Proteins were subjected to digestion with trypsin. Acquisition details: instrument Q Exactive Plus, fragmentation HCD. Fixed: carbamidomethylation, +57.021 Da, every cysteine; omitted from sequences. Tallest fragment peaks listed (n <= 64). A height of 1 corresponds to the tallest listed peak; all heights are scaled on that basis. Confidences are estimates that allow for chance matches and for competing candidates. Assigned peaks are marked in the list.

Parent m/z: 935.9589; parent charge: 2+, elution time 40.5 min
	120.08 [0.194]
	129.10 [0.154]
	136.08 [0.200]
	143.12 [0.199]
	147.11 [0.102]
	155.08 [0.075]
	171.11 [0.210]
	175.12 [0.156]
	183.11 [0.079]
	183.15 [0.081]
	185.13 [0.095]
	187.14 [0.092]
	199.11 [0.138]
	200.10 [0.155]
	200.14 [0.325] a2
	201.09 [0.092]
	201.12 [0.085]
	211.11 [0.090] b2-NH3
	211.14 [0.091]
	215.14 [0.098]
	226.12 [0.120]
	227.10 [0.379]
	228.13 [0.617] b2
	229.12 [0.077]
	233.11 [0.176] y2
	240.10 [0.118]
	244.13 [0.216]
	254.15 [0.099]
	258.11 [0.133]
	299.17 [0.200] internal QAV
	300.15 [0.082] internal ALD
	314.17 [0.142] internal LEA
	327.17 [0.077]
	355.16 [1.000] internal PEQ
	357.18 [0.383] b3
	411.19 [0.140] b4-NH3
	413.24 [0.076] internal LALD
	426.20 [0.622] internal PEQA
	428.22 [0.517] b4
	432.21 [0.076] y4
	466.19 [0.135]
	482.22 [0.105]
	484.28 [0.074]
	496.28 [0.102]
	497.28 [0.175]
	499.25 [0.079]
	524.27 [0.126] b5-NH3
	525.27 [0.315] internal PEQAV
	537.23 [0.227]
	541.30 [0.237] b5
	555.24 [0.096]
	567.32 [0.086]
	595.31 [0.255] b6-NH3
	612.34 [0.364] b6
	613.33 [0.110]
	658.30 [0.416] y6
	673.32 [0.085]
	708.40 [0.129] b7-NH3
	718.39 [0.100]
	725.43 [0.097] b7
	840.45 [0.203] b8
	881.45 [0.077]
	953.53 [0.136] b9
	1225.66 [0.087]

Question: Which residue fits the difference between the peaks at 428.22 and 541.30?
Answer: The gap equals 113.08 and corresponds to leucine or isoleucine (L/I), which has a residue mass of 113.08.

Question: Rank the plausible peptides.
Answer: NLEALALDLMEPEQAVD (confidence 99%)